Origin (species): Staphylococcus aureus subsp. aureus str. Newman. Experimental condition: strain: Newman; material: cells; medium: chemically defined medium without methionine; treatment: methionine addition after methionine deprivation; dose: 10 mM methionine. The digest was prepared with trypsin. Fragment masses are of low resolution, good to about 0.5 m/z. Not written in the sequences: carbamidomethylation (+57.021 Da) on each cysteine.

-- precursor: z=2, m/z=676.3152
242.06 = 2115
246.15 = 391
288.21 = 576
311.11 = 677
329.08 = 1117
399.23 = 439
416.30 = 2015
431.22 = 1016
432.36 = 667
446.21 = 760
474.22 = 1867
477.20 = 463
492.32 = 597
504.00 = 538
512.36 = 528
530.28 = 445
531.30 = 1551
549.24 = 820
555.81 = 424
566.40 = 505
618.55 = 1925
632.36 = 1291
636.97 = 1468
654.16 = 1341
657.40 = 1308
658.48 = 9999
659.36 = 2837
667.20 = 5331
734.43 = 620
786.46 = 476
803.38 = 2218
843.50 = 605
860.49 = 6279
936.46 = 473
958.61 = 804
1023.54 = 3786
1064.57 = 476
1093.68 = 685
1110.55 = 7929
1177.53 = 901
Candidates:
1) (+26)-SQSYGQGSDQIR (80%)
Measured neutral mass: 1350.616 Da
Marked peaks: [(242.06, "b2"), (288.21, "y2"), (311.11, "b3-H2O"), (329.08, "b3"), (399.23, "y3-NH3"), (416.30, "y3"), (474.22, "b4-H2O"), (492.32, "b4"), (512.36, "y9 2+"), (531.30, "y4"), (549.24, "b5"), (555.81, "y10 2+"), (657.40, "y6-H2O"), (667.20, "parent-H2O 2+"), (734.43, "b7"), (786.46, "y7-NH3"), (803.38, "y7"), (843.50, "y8-NH3"), (860.49, "y8"), (936.46, "b9"), (1023.54, "y9"), (1064.57, "b10"), (1110.55, "y10"), (1177.53, "b11")]